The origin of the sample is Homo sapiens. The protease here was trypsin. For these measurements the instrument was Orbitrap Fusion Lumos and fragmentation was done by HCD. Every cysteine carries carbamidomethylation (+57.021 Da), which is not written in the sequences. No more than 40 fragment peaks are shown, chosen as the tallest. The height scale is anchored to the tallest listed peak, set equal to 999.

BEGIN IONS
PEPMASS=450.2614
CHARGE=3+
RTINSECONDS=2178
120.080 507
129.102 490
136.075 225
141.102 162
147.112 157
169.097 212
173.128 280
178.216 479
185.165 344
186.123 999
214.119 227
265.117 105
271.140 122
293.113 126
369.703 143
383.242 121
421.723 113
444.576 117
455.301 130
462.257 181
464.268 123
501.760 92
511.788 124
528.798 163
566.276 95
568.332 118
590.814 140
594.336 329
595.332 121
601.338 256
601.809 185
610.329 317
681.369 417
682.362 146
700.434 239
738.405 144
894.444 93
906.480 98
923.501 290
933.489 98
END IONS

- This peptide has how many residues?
  The peptide is 11 residues long.

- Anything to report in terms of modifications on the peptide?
  Yes. The peptide carries the following: a diglycine remnant of ubiquitin on K5.

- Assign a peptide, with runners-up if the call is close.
  NVLVK(+114.04)SPNHVK
Probability: 99%

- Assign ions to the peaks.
  - 147.112: y_1
- 383.242: y_3
- 594.336: y_5
- 681.369: y_6
- 923.501: y_7
- 462.257: y_7++
- 511.788: y_8++
- 568.332: y_9++
- 214.119: b_2
- 129.102: y_1-H2O
- 906.480: y_7-NH3
- 738.405: b_6-NH3
- 186.123: a_2
- 455.301: LVK(+114.04) internal